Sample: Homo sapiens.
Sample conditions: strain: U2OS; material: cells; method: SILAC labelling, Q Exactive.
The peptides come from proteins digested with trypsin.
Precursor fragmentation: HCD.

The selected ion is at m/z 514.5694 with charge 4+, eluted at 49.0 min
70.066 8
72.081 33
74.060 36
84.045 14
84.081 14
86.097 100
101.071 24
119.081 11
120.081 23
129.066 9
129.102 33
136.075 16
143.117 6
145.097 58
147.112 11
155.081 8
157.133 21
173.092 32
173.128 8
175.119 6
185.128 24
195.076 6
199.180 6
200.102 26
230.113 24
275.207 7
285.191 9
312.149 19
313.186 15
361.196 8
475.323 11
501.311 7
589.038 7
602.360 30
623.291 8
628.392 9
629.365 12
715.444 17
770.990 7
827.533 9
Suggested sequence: TATQLAVNKIKEIAVTVKK [90%]
Mods: none
Elemental formula: C92H167N25O27
Monoisotopic mass: 2054.2463 Da
Explained intensity: 67%
Bond coverage: 6 of 18
From protein: T-complex protein 1 subunit eta (CCT7, Q99832)
Location: 127-145
Protein's organism: Homo sapiens
Neutral mass: 2054.248 Da
Order not fixed by the main ion series: T1-A2, T3-Q4, A6-V15, T16-V17
Annotation: immonium V (72.081), y1++ (74.060), immonium E-H2O (84.045), immonium K-NH3 (84.081), immonium L/I (86.097), immonium Q (101.071), y1-H2O (129.102), a2 (145.097), y1 (147.112), b2-H2O (155.081), int LA-CO (157.133), b2 (173.092), int LA (185.128), int TQ (230.113), y2 (275.207), int QLA (313.186), y4 (475.323), y17+++ (628.392), y14++ (770.990), y15++ (827.533)